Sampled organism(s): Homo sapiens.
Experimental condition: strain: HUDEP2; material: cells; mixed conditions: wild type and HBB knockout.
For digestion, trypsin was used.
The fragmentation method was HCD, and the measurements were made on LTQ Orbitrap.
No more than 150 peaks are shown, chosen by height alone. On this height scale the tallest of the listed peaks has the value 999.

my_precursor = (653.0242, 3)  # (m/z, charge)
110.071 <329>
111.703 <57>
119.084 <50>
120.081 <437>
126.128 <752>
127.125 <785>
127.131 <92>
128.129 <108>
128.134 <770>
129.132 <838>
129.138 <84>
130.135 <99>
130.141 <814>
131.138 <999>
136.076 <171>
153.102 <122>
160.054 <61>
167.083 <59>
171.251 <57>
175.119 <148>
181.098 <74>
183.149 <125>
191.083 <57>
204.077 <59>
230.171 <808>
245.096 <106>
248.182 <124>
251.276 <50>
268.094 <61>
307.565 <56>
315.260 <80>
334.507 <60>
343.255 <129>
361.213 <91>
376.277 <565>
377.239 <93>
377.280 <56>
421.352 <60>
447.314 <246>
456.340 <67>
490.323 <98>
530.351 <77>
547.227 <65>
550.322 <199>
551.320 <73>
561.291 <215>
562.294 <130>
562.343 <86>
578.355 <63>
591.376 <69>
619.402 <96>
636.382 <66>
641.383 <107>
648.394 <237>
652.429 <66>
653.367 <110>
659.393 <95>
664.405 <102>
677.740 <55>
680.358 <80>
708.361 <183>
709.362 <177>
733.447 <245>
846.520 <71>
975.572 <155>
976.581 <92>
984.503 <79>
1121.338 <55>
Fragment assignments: reporter ion (131.138); reporter ion (129.132); reporter ion (130.141); intact tag (230.171); reporter ion (127.125); reporter ion (128.134); reporter ion (126.128); y1 (376.277); y2 (447.314); b4 (733.447); imm. Y (136.076); b6 (975.572); b1 (343.255); reporter ion (128.129); reporter ion (130.135); b3 (619.402); b6 iso1 (976.581); reporter ion (127.131); reporter ion (129.138); a1 (315.260); b2 (456.340); y3 (578.355); y1 iso1 (377.280)
Best hit: (tmt)-LLYNLEM(ox)EQMAK(tmt) - 95%
Mods: a TMT 6/10/11-plex tag on the N-terminus, oxidation on M7 and a TMT 6/10/11-plex tag on K12 | Molecular formula: C81[13C]8H147N17[15N]2O25S2 | Calculated monoisotopic mass: 1956.0466 Da | Bonds covered: 8 of 11 | Stretches of unproven order: L5-E6, M7-Q9